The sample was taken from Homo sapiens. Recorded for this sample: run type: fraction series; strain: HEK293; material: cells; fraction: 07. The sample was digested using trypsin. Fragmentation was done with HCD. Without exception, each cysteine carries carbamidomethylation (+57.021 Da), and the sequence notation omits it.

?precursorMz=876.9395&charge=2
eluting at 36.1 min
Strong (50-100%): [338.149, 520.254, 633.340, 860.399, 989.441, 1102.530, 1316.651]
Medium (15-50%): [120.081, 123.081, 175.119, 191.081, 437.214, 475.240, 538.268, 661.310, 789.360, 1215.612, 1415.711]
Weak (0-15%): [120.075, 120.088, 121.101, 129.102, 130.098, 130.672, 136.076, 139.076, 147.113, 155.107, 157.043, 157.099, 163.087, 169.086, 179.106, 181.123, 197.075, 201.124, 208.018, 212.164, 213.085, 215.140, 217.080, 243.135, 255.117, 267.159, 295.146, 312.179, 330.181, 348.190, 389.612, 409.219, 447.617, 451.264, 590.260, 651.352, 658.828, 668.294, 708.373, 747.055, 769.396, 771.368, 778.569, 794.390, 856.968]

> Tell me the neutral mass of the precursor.
In daltons, 1751.864, from (m/z − 1.00728) × 2.

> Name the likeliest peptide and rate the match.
{"[Carbamyl]-FFVTLLEAQADYHR": 0.99}

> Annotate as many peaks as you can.
989.441 -> y8; 1102.530 -> y9; 520.254 -> b4-H2O; 338.149 -> b2; 860.399 -> y7; 1316.651 -> y11; 633.340 -> b5-H2O; 1215.612 -> y10; 191.081 -> b1; 437.214 -> b3; 120.081 -> immonium F; 475.240 -> y3; 538.268 -> b4; 789.360 -> y6; 661.310 -> y5; 1415.711 -> y12; 175.119 -> y1; 295.146 -> y2-NH3; 651.352 -> b5; 330.181 -> int. FVT-H2O; 312.179 -> y2; 658.828 -> y11++; 708.373 -> y12++; 348.190 -> int. FVT; 136.076 -> immonium Y; 409.219 -> a3; 590.260 -> y4; 243.135 -> int. LE; 771.368 -> y6-H2O; 201.124 -> int. VT; 215.140 -> int. TL; 163.087 -> a1

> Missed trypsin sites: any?
None present.

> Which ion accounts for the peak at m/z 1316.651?
m/z 1316.651 is labelled y11, which refers to the last 11 residues (TLLEAQADYHR), charge 1+.

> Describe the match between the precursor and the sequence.
The expected m/z is 876.9388, making the error +0.8 ppm.

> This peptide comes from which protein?
Rho GTPase-activating protein 17 (ARHGAP17, Q68EM7), residues 211 to 224.